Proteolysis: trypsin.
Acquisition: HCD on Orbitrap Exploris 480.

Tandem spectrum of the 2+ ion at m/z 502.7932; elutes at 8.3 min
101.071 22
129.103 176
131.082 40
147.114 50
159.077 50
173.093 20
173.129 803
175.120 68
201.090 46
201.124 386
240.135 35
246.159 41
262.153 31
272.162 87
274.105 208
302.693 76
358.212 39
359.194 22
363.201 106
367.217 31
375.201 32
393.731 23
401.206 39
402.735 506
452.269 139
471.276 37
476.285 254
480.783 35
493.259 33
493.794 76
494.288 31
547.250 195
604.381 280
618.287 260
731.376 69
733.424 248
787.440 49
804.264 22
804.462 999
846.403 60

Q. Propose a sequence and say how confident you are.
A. TVAEKLTSR
Confidence: 99%

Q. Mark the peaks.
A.
175.120: y1
262.153: y2
363.201: y3
476.285: y4
604.381: y5
302.693: y5²⁺
733.424: y6
367.217: y6²⁺
804.462: y7
402.735: y7²⁺
452.269: y8²⁺
201.124: b2
272.162: b3
401.206: b4
358.212: y6-H2O²⁺
787.440: y7-NH3
393.731: y7-H2O²⁺
173.129: a2
173.093: AE-CO internal
201.090: AE internal
Likely interfering peptide: TGDLAGDEAR (2+), giving b2 159.077, y2 246.159, b3 274.105, y3 375.201, y5 547.250, y6 618.287, y7 731.376, y8 846.403